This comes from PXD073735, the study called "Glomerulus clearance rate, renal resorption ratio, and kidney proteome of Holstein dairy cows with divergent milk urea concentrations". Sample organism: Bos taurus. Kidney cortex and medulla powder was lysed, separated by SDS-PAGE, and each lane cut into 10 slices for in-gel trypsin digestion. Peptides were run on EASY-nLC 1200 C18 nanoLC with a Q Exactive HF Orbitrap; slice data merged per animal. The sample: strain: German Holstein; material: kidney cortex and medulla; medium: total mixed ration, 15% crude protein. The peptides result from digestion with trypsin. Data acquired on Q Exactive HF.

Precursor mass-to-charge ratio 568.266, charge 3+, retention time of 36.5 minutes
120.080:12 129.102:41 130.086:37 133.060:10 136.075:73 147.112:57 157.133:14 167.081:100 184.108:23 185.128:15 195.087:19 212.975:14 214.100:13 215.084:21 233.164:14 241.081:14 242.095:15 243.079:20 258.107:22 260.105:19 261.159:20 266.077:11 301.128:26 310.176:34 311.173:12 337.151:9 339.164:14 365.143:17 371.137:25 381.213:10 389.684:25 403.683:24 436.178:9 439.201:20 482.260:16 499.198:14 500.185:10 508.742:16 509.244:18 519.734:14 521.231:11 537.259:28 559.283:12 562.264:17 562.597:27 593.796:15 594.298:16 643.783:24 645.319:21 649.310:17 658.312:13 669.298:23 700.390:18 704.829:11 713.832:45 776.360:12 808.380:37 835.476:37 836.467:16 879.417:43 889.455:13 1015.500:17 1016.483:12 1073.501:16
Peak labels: 129.102 = y1-H2O, 130.086 = y1-NH3, 136.075 = imm. Y, 147.112 = y1, 195.087 = int(GH), 242.095 = b2-H2O, 243.079 = b2-NH3, 258.107 = int(QE), 260.105 = b2, 310.176 = y2, 371.137 = b3-NH3, 381.213 = y3, 403.683 = b7-H2O 2+, 439.201 = b8-H2O 2+, 482.260 = y4, 499.198 = b4-H2O, 500.185 = b4-NH3, 508.742 = y8 2+, 509.244 = y8 2+ 13C, 521.231 = b9-NH3 2+, 537.259 = y9 2+, 562.264 = parent-H2O 3+, 562.597 = parent-NH3 3+, 593.796 = y10 2+, 594.298 = y10 2+ 13C, 645.319 = y5, 649.310 = y11-H2O 2+, 658.312 = y11 2+, 669.298 = b6-H2O, 713.832 = y12-NH3 2+, 808.380 = y6, 879.417 = y7, 1016.483 = y8, 1073.501 = y9
Possible peptides:
#1 QMQEIGHAYYTAYK [confident]
Modified residues: none
Chemical formula: C77H111N19O23S
Calculated mass: 1701.7821 Da
Intensity explained: 59%
Order not shown by the fragments: Q1-M2